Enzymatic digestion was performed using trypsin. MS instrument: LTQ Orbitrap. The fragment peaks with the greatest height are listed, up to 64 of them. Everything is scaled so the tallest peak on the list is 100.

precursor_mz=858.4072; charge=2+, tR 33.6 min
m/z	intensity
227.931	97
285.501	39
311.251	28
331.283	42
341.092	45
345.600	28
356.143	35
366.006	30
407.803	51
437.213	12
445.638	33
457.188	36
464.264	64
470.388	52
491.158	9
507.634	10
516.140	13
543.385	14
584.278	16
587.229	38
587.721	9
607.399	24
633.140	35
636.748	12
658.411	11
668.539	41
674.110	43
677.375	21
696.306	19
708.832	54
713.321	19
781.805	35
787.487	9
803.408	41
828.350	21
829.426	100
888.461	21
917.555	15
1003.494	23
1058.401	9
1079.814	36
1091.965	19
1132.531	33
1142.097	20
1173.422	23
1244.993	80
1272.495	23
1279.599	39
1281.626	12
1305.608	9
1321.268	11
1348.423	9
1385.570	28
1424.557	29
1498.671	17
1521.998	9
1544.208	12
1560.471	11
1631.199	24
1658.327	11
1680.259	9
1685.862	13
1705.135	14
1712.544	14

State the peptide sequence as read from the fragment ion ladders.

The precursor m/z of 858.4072 at charge 2+ translates to a neutral mass of 1714.800 Da.

y fragments, read from the C-terminus, starting with one water and one proton (19.018):
y ion 543.385: +524.367 = a stretch that the mass alone does not identify
y ion 658.411: +115.026 = D
y ion 888.461: +230.050 = possibly D + D
y ion 1003.494: +115.033 = possibly D
y ion 1132.531: +129.037 = E
y ion 1279.599: +147.068 = F
Mass difference, last y ion to MH+: 436.21 = a stretch that the mass alone does not identify

In the b series, reading runs from the N-terminus and begins at a proton (1.007):
b ion 437.213: +436.206 = a stretch that the mass alone does not identify
b ion 584.278: +147.065 = F
b ion 713.321: +129.043 = E
b ion 828.350: +115.029 = possibly D
b ion 1058.401: +230.051 = possibly D + D
b ion 1173.422: +115.021 = D
b ion 1272.495: +99.073 = V
b ion 1385.570: +113.075 = L/I
b ion 1498.671: +113.101 = L/I
Last b ion to MH+ minus water: 199.13 = a gap (could be A + K, in either order)

What the steps support is <gap 436.206>FE<gap 115.029><gap 230.051>DVLL<gap 199.13>; they leave the rest open. Mass does not tell L from I, so L stands for either.

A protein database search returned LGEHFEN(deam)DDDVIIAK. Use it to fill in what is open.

436.206 Da is LGEH, whose residues add up to 436.207.
115.029 Da is N(deam), whose residues add up to 115.027.
230.051 Da is DD, whose residues add up to 230.054.
199.13 Da is AK, whose residues add up to 199.132.
Whole peptide: calculated 1714.805 Da, measured 1714.800.

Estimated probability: 99%
Assignments: y12^2 (708.832) | y11 (1279.599) | y10 (1132.531) | b12 (1385.570) | b11 (1272.495) | b10 (1173.422) | y9 (1003.494) | y8 (888.461) | b7 (828.350) | b6 (713.321) | b13 (1498.671) | b5 (584.278) | y5 (543.385) | b4 (437.213) | b11^2 (636.748) | y6 (658.411) | b9 (1058.401)